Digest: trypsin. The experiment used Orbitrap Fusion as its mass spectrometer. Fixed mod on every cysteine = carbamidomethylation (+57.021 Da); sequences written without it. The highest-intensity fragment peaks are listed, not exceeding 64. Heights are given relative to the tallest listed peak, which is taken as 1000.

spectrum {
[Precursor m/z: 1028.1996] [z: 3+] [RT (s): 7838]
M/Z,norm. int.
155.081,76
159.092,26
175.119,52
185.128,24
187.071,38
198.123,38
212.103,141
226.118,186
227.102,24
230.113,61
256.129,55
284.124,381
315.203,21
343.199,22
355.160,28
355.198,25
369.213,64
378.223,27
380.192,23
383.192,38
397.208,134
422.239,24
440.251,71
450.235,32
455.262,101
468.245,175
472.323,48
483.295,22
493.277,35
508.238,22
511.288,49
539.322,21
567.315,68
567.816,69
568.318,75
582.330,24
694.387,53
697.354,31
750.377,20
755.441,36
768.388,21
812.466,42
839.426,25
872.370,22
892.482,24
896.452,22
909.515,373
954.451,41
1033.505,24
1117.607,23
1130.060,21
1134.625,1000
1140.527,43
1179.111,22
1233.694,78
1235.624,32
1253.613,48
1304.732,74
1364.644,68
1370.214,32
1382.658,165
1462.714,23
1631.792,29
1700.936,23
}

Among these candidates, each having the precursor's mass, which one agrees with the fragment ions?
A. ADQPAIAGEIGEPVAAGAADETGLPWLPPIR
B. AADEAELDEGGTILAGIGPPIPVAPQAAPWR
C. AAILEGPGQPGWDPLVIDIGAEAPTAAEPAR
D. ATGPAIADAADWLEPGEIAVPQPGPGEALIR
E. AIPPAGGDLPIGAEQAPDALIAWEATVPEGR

Option D.

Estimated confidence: 98%
Fragment assignments: 155.081 = b2-18, 159.092 = immonium W, 175.119 = y1, 185.128 = int. AI, 187.071 = int. AD, 198.123 = int. PQ-28, 212.103 = b3-18, 226.118 = int. PQ, 227.102 = int. EP, 230.113 = b3, 256.129 = int. TGP, 284.124 = int. EPG, 355.160 = int. PGEA, 378.223 = y7^2, 380.192 = b5-18, 397.208 = int. LEPG, 422.239 = int. VPQP, 455.262 = y9^2, 468.245 = int. PAIAD, 472.323 = y4, 483.295 = a6, 493.277 = b6-18, 511.288 = b6, 567.315 = int. PGEIAV, 567.816 = y11^2, 568.318 = y11^2+i, 582.330 = b7, 697.354 = b8, 750.377 = b9-18, 755.441 = y7, 768.388 = b9, 812.466 = y8, 839.426 = b10, 892.482 = y9-17, 909.515 = y9, 954.451 = b11, 1117.607 = y11-17, 1134.625 = y11, 1140.527 = b12, 1233.694 = y12, 1253.613 = b13, 1304.732 = y13, 1364.644 = b14-18, 1370.214 = y27-17^2, 1382.658 = b14, 1700.936 = y17